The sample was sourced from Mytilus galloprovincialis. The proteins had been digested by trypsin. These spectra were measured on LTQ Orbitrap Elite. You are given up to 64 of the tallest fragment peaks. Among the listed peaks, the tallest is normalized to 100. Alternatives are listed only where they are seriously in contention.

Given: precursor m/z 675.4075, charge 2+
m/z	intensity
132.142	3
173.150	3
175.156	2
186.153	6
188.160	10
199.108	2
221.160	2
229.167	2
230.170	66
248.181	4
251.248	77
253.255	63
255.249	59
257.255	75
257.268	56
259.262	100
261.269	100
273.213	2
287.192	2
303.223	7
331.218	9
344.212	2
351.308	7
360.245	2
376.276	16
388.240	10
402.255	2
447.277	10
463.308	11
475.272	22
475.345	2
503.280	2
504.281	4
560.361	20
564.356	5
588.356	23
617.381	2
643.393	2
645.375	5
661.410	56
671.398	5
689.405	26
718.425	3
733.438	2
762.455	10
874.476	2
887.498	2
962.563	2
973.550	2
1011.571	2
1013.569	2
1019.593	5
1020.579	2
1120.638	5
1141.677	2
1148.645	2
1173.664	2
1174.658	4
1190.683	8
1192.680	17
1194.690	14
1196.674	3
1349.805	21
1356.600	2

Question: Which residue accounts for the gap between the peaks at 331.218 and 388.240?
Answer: A gap of 57.022 fits glycine (G), residue mass 57.021.

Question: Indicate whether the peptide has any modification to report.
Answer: Yes, it is modified: a TMT 6/10/11-plex tag on the N-terminus and a TMT 6/10/11-plex tag on K9.

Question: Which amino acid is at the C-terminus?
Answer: K, lysine.

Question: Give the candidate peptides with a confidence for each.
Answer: [+229.1629]-TGSLTPTSK[+229.1629]
Certainty: very strong

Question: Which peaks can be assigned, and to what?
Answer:
tag ion: 230.170
a(1): 303.223
b(1): 331.218
a(2): 360.245
y(1): 376.276
b(2): 388.240
a(3): 447.277
y(2): 463.308
b(3): 475.272
a(4): 560.361
y(3): 564.356
b(4): 588.356
y(4)-H2O: 643.393
y(4): 661.410
b(5)-H2O: 671.398
b(5): 689.405
y(5): 762.455
b(7): 887.498
y(8): 1019.593
parent: 1349.805